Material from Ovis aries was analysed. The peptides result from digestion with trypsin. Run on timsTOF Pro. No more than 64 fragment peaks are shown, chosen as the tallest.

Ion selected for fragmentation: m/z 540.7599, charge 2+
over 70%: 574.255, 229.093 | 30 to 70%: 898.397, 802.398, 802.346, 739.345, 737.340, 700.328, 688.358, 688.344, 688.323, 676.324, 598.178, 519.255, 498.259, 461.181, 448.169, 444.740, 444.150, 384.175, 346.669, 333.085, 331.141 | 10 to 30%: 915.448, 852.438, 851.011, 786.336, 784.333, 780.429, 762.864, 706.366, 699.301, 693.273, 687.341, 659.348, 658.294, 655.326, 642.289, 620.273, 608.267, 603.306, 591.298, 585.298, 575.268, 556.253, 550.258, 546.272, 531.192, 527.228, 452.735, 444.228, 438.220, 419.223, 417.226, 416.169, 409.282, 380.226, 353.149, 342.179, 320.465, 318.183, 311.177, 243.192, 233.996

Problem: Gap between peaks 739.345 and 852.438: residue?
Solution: The residue mass of leucine or isoleucine (L/I) is 113.084, which matches the gap of 113.093.

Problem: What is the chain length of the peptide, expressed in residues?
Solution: 9 amino acid residues.

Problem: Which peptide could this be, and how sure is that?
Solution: NNLKDC(+57.02)GLF, high, 99%

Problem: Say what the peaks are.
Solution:
b2: 229.093
y6: 739.345
b7: 802.346
b8-NH3: 898.397
b5: 585.298
y3-H2O: 318.183
y7: 852.438
b8: 915.448
b7-H2O: 784.333
b3: 342.179